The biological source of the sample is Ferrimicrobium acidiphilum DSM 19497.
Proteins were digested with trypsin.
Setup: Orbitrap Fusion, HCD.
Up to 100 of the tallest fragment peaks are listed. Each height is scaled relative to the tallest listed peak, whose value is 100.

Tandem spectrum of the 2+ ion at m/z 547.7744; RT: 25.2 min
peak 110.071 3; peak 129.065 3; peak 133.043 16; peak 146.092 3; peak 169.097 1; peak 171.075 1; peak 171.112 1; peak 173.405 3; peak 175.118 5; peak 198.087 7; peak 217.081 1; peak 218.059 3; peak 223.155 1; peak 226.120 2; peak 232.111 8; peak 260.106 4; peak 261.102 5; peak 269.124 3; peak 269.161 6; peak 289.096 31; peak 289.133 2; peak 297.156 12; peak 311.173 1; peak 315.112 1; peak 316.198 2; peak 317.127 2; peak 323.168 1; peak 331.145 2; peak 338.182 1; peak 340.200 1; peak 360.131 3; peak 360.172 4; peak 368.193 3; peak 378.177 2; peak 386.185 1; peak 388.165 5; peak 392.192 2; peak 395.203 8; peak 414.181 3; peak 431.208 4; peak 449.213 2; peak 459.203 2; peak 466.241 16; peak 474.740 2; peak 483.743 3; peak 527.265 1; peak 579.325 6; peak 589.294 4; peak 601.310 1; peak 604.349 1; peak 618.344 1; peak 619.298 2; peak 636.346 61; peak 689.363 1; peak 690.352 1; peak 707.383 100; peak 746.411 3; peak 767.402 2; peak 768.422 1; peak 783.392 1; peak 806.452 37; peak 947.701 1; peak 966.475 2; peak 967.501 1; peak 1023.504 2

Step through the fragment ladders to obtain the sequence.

The precursor sits at m/z 547.7744 with charge 2+, so the neutral mass is 1093.534 Da.

y series, C-terminal residue first, counted from water plus a proton (19.018):
y1 175.118: +156.100 = R
y2 338.182: +163.064 = Y
y3 395.203: +57.021 = G
y4 466.241: +71.038 = A
y5 579.325: +113.084 = L/I
y6 636.346: +57.021 = G
y7 707.383: +71.037 = A
y8 806.452: +99.069 = V
y9 966.475: +160.023 = C(+57.02)
y10 1023.504: +57.029 = G
MH+ minus the last y ion: 71.04 = A

Reading the b ions from the N-terminus, with a proton (1.007) as the start:
b(n) 129.065: +128.058 = a gap, perhaps Q, or A + G
b(n) 289.096: +160.031 = C(+57.02)
b(n) 388.165: +99.069 = V
b(n) 459.203: +71.038 = A

AGC[+57.0215]VAGLAGYR is the matched peptide, and its calculated mass is 1093.534 Da. These steps cannot tell L from I.

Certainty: almost certain, 99%
Peaks accounted for:
m/z 129.065: b2
m/z 133.043: C(cam) immonium
m/z 171.112: internal VA
m/z 175.118: y1
m/z 218.059: internal GC[+57.0215]
m/z 232.111: internal C[+57.0215]V-CO
m/z 260.106: internal C[+57.0215]V
m/z 261.102: a3
m/z 289.096: b3
m/z 317.127: internal GC[+57.0215]V
m/z 331.145: internal C[+57.0215]VA
m/z 338.182: y2
m/z 360.172: a4
m/z 378.177: y3-NH3
m/z 388.165: b4
m/z 395.203: y3
m/z 431.208: a5
m/z 449.213: y4-NH3
m/z 459.203: b5
m/z 466.241: y4
m/z 483.743: y9++
m/z 579.325: y5
m/z 636.346: y6
m/z 690.352: y7-NH3
m/z 707.383: y7
m/z 806.452: y8
m/z 966.475: y9
m/z 1023.504: y10